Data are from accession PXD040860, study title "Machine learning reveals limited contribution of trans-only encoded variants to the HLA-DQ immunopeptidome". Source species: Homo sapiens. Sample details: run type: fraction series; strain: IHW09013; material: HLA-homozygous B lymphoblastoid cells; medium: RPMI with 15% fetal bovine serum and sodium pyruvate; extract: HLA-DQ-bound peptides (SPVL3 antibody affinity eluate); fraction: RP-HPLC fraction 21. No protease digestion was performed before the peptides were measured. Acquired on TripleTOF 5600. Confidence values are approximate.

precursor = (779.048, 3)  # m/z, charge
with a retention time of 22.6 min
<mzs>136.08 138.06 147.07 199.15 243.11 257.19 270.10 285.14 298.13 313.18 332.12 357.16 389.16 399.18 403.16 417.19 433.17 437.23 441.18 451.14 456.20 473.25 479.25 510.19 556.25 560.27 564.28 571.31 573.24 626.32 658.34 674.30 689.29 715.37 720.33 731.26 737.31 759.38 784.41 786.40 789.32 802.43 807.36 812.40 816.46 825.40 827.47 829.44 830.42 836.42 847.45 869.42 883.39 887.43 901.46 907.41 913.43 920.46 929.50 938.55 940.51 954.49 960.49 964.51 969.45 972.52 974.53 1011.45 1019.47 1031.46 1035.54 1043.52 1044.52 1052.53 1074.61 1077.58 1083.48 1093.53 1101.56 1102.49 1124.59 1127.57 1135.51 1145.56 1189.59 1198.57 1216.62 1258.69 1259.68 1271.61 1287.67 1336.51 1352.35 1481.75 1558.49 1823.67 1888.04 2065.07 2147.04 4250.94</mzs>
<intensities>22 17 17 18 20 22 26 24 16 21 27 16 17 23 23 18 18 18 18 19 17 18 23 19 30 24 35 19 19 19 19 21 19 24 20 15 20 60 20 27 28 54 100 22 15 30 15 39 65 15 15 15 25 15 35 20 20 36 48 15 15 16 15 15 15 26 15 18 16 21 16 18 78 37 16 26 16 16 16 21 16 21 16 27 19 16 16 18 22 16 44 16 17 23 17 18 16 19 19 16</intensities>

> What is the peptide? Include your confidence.
DLRSWTAVDTAAQISEQKSND
Estimated probability: 99%

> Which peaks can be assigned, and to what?
720.33 y6, 807.36 y7, 920.46 y8, 560.27 y10(2+), 658.34 b5, 759.38 b6, 830.42 b7, 929.50 b8, 1044.52 b9, 1145.56 b10, 1216.62 b11, 1287.67 b12, 1101.56 b20(2+), 1031.46 y9-NH3, 1102.49 y10-NH3, 812.40 b7-H2O, 1127.57 b10-H2O, 564.28 b10-H2O(2+), 1198.57 b11-H2O, 1035.54 b19-H2O(2+), 802.43 a7, 473.25 int. SEQK

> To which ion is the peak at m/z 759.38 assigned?
What appears at m/z 759.38 is b6, namely the first 6 residues (DLRSWT), charge 1+.

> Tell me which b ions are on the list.
b5, b6, b7, b8, b9, b10, b11, b12 and b20.

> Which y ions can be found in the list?
y6, y7, y8 and y10.